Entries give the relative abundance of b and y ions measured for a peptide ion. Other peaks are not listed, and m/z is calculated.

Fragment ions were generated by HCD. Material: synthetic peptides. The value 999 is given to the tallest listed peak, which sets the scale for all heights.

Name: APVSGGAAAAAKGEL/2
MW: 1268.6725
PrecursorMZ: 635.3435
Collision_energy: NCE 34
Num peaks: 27
132.102 44 y1+
169.097 999 b2+
268.166 257 b3+
318.166 11 y3+
355.198 194 b4+
412.219 39 b5+
446.261 454 y4+
469.241 122 b6+
505.275 25 b13++
517.298 300 y5+
540.278 150 b7+
551.299 11 y13++
569.796 55 b14++
588.335 194 y6+
599.825 191 y14++
611.315 146 b8+
659.372 151 y7+
682.352 139 b9+
730.409 137 y8+
753.389 142 b10+
801.446 46 y9+
824.426 76 b11+
858.468 103 y10+
915.489 227 y11+
1002.521 501 y12+
1009.543 13 b13+
1101.590 187 y13+

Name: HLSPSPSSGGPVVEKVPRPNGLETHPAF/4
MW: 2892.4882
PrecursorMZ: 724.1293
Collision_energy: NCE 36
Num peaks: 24
166.086 65 y1+
237.123 133 y2+
251.150 999 b2+
334.176 736 y3+
338.182 275 b3+
454.217 83 b10++
471.235 45 y4+
502.743 47 b11++
522.267 426 b5+
668.344 134 y12++
706.352 187 b7+
781.926 158 y14++
791.417 74 y23+++
793.384 56 b8+
828.441 71 b17++
846.447 126 y15++
850.405 47 b9+
895.981 98 y16++
907.427 395 b10+
985.474 62 y9+
994.042 85 y18++
1004.480 70 b11+
1103.548 126 b12+
1335.680 101 y12+

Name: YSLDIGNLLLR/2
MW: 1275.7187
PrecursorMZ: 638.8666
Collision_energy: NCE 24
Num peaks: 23
175.119 81 y1+
251.103 315 b2+
288.203 98 y2+
364.187 35 b3+
399.763 33 y7++
401.287 95 y3+
457.277 6 y8++
479.214 345 b4+
513.819 200 y9++
514.371 51 y4+
557.335 30 y10++
592.298 132 b5+
628.414 97 y5+
649.319 15 b6+
685.436 999 y6+
763.362 11 b7+
798.520 347 y7+
876.446 19 b8+
913.547 531 y8+
989.530 14 b9+
1026.631 291 y9+
1102.614 12 b10+
1113.663 131 y10+

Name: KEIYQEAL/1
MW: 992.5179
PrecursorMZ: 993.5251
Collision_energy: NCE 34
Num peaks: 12
132.102 163 y1+
203.139 182 y2+
258.145 597 b2+
332.182 110 y3+
371.229 999 b3+
460.240 144 y4+
534.292 741 b4+
623.304 118 y5+
662.351 512 b5+
736.388 30 y6+
791.393 678 b6+
862.430 516 b7+